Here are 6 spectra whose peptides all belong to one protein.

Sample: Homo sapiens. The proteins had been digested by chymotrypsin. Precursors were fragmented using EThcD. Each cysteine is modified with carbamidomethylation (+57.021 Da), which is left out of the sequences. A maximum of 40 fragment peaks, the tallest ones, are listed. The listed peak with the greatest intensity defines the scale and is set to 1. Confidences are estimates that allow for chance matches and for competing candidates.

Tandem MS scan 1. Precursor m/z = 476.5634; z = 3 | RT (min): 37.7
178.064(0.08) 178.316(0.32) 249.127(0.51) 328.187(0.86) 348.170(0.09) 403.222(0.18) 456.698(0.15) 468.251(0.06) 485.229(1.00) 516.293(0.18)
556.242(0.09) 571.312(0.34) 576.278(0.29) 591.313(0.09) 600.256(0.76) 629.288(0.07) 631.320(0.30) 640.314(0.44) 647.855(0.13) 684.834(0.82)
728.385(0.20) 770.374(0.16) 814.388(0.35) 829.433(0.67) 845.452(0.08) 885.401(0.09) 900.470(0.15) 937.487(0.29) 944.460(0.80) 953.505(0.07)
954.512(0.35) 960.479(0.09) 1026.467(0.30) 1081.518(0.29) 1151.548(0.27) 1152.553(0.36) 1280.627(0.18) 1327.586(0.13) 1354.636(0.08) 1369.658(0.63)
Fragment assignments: 516.293 = y4; 631.320 = y5 +D; 845.452 = y7 +TL; 960.479 = y8 +D; 629.288 = y10 2+ +CH; 403.222 = z3 +RPF; 728.385 = z6 +LDP; 829.433 = z7 +T; 944.460 = z8 +D; 1081.518 = z9 +H; 456.698 = b8 2+; 348.170 = c3 +AVC; 485.229 = c4 +H; 600.256 = c5 +D; 814.388 = c7 +TL; 1026.467 = c9 +DP; 640.314 = c11 2+ +RP
Rank 1: AVCHDTLDPRPF (secure)

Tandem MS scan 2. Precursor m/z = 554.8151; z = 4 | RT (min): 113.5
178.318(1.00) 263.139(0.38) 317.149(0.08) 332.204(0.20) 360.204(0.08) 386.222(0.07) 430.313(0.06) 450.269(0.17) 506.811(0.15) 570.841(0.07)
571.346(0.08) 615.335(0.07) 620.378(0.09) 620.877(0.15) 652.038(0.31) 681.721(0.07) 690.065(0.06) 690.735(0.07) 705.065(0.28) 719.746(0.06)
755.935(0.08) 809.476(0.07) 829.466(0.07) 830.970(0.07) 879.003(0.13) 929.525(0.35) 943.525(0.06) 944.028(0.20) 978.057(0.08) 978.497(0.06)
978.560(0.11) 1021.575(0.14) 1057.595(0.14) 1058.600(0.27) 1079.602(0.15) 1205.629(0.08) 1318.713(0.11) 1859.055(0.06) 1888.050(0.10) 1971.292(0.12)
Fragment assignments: 263.139 = y2 +PF; 360.204 = z3 +LPF; 978.497 = z9; 1205.629 = z11 +QV; 1318.713 = z12 +L; 943.525 = z16 2+; 1021.575 = z17 2+ +R; 705.065 = z18 3+ +A; 652.038 = b17 3+; 332.204 = c3 +SAR; 615.335 = c5 +WP; 386.222 = c6 2+ +R; 450.269 = c7 2+ +K; 506.811 = c8 2+ +L; 570.841 = c9 2+ +Q; 620.378 = c10 2+ +V; 755.935 = c13 2+ +DGV; 829.466 = c14 2+ +F; 879.003 = c15 2+ +V; 929.525 = c16 2+ +T; 690.065 = c18 3+ +LP; 978.560 = b8-NH3; 571.346 = c9 2+ 13C
Rank 1: SARWPRKLQVDGVFVTLPF (secure)

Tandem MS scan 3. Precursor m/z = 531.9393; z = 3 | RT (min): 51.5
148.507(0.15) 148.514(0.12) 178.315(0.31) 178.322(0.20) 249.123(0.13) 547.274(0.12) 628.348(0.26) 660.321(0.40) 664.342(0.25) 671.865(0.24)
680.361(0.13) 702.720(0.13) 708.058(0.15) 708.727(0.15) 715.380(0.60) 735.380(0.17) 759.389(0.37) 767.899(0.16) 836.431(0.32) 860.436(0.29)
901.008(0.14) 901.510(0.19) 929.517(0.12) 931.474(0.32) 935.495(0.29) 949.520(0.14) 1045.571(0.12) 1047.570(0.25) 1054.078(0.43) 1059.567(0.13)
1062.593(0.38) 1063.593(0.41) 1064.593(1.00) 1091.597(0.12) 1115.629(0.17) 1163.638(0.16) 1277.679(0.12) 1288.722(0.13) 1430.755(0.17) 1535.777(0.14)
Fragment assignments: 680.361 = y6; 664.342 = z6; 735.380 = z7 +A; 836.431 = z8 +T; 935.495 = z9 +V; 1091.597 = z10 +R; 660.321 = c5; 759.389 = c6 +V; 860.436 = c7 +T; 931.474 = c8 +A; 1059.567 = c9 +K; 628.348 = c11 2+ +VP; 671.865 = c12 2+ +S; 715.380 = c13 2+ +S; 1163.638 = z11+H; 1277.679 = z12+H
Rank 1: DWNARVTAKVPSSY (secure)

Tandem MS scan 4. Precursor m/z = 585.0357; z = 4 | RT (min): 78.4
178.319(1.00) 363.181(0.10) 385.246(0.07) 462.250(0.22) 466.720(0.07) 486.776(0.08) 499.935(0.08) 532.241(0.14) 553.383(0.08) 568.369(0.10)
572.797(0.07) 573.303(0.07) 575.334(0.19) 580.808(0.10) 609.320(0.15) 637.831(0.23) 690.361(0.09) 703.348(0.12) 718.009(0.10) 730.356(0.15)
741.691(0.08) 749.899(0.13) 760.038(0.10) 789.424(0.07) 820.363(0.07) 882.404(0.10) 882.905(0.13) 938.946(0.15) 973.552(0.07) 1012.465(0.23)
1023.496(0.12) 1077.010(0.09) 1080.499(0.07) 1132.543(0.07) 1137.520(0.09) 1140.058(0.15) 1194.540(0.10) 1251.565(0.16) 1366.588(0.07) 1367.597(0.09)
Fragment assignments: 580.808 = y10 2+; 609.320 = y11 2+ +G; 637.831 = y12 2+ +G; 703.348 = y13 2+ +M; 718.009 = y19 3+; 486.776 = z8 2+; 572.797 = z10 2+ +GD; 882.404 = z16 2+; 938.946 = z17 2+ +L; 466.720 = b8 2+; 532.241 = b9 2+ +M; 363.181 = c3 +KGC; 462.250 = c4 +V; 575.334 = c5 +L; 690.361 = c6 +D; 789.424 = c7 +V; 1080.499 = c9 +CM; 1137.520 = c10 +G; 1194.540 = c11 +G; 1251.565 = c12 +G; 1366.588 = c13 +D; 1012.465 = c18 2+; 741.691 = c20 3+ +KA; 973.552 = z8+H; 573.303 = z10 2+ 13C; 882.905 = z16 2+ 13C; 1367.597 = c13 13C
Rank 1: KGCVLDVCMGGGDRDILCKAL (secure)

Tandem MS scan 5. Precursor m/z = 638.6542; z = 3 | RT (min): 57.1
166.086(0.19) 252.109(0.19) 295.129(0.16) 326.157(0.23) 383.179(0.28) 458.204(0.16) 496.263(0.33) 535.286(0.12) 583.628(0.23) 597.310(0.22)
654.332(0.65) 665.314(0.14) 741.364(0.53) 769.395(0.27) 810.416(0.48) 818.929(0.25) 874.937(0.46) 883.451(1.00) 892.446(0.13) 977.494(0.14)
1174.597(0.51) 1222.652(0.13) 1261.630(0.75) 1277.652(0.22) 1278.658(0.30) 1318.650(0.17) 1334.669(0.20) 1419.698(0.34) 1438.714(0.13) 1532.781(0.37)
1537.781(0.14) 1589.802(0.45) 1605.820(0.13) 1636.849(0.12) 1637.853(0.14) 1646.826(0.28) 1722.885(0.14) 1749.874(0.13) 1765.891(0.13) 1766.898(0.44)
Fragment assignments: 166.086 = y1 +F; 295.129 = y2 +E; 665.314 = y6; 977.494 = y9 +LQA; 1277.652 = y12 +SRG; 1334.669 = y13 +G; 1605.820 = y16 +GIT; 1174.597 = z11; 1261.630 = z12 +S; 1318.650 = z13 +G; 1419.698 = z14 +T; 1532.781 = z15 +I; 1589.802 = z16 +G; 1646.826 = z17 +G; 892.446 = z18 2+ +H; 252.109 = b2 +NH; 810.416 = b17 2+; 874.937 = b18 2+ +E; 326.157 = c3 +NHG; 383.179 = c4 +G; 496.263 = c5 +I; 597.310 = c6 +T; 654.332 = c7 +G; 741.364 = c8 +S; 1438.714 = c15; 1537.781 = c16 +V; 769.395 = c16 2+; 1636.849 = c17 +V; 818.929 = c17 2+; 1765.891 = c18 +E; 883.451 = c18 2+; 1278.658 = y12 13C; 1637.853 = c17 13C
Rank 1: NHGGITGSRGLQAGDVVEF (secure)

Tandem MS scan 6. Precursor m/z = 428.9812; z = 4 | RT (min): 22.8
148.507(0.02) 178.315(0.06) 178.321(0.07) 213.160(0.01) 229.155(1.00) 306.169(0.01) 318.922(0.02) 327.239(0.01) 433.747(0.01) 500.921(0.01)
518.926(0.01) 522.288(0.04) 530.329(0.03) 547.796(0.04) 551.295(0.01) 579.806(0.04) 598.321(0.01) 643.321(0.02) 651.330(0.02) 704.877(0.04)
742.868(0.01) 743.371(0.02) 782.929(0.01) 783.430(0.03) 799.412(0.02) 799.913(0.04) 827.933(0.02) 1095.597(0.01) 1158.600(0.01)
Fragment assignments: 651.330 = y11 2+; 500.921 = y13 3+ +AQ; 306.169 = z2 +RF; 433.747 = z7 2+; 643.321 = z11 2+; 742.868 = z13 2+ +AQ; 799.412 = z14 2+ +L; 213.160 = b2 +VL; 530.329 = c5; 551.295 = c10 2+; 1158.600 = c11 +G; 579.806 = c11 2+; 704.877 = c13 2+ +LH; 782.929 = c14 2+ +R; 522.288 = c14 3+; 743.371 = z13 2+ 13C
Rank 1: VLAQTCGTRPGLHRF (secure)

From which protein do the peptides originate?
IgGFc-binding protein (FCGBP, Q9Y6R7).